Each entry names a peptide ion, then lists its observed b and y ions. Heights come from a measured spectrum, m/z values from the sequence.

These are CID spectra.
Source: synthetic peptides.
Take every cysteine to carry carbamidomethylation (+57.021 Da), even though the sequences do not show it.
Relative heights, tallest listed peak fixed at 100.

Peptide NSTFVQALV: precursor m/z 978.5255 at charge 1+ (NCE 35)
864.483, 2 y8
861.446, 100 b8
777.451, 3 y7
748.362, 36 b7
677.325, 9 b6
676.403, 2 y6
549.267, 5 b5
529.334, 4 y5
450.198, 1 b4
430.266, 4 y4

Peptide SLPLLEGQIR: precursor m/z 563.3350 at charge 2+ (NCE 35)
951.551, 2 b9
925.547, 6 y8
838.467, 1 b8
715.410, 3 y6
653.387, 4 b6
602.326, 7 y5
524.344, 4 b5
473.283, 6 y4
463.277, 100 y8^2+
288.203, 1 y2

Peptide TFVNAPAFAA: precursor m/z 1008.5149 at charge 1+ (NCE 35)
919.467, 100 b9
907.467, 2 y9
848.430, 49 b8
760.399, 8 y8
701.362, 7 b7
661.330, 10 y7
630.325, 2 b6
547.287, 6 y6
533.272, 5 b5
476.250, 44 y5

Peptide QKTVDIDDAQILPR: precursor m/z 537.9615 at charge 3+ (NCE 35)
1227.622, 2 b11
1114.537, 4 b10
986.479, 7 b9
927.489, 4 y8
915.442, 5 b8
812.462, 4 y7
800.415, 7 b7
742.409, 2 y13^2+
719.383, 8 b13^2+
697.436, 38 y6
685.388, 11 b6
678.362, 2 y12^2+
670.856, 45 b12^2+
627.838, 13 y11^2+
626.398, 34 y5
614.314, 67 b11^2+
578.304, 3 y10^2+
572.304, 3 b5
557.772, 29 b10^2+
520.790, 31 y9^2+
498.340, 77 y4
493.743, 23 b9^2+
464.248, 7 y8^2+
458.225, 13 b8^2+
457.277, 6 b4
406.735, 3 y7^2+
400.711, 4 b7^2+
385.256, 100 y3
358.208, 2 b3
349.221, 7 y6^2+
343.198, 3 b6^2+
313.703, 13 y5^2+
272.172, 52 y2
257.161, 1 b2
249.674, 3 y4^2+
229.142, 3 b4^2+
175.119, 8 y1